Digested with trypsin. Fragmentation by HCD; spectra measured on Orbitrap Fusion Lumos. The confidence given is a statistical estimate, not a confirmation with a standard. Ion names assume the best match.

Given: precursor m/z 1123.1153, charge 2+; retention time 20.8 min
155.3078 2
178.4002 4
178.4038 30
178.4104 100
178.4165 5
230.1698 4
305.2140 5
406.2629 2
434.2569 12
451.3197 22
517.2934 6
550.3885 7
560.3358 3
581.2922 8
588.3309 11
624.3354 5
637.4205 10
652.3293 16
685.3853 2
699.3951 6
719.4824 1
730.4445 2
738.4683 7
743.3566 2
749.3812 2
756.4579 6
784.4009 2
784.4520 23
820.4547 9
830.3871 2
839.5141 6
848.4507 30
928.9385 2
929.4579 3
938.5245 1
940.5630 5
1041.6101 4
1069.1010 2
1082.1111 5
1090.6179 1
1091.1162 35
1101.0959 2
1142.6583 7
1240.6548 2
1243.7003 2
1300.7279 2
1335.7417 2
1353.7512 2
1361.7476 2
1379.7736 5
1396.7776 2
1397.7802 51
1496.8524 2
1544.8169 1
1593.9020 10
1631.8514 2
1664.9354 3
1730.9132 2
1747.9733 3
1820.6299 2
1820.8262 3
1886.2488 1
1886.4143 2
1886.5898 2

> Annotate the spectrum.
451.3197: y(1), 550.3885: y(2), 637.4205: y(3), 738.4683: y(4), 839.5141: y(5), 940.5630: y(6), 1041.6101: y(7), 1142.6583: y(8), 1243.7003: y(9), 1300.7279: y(10), 1397.7802: y(11), 699.3951: y(11)^2, 1496.8524: y(12), 1593.9020: y(13), 1664.9354: y(14), 434.2569: b(1), 581.2922: b(2), 652.3293: b(3), 749.3812: b(4), 848.4507: b(5), 1379.7736: y(11)-H2O, 1747.9733: y(15)-CH4SO, 517.2934: b(2)-CH4SO, 588.3309: b(3)-CH4SO, 685.3853: b(4)-CH4SO, 784.4520: b(5)-CH4SO, 938.5245: b(7)-CH4SO, 1544.8169: b(13)-CH4SO, 1631.8514: b(14)-CH4SO, 1730.9132: b(15)-CH4SO, 406.2629: a(1), 624.3354: a(3), 820.4547: a(5), 1091.1162: precursor-CH4SO^2, 305.2140: intact tag

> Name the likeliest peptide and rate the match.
{"(tmtpro)-EM(ox)APVPGTTTTTTSVK(tmtpro)": "99%"}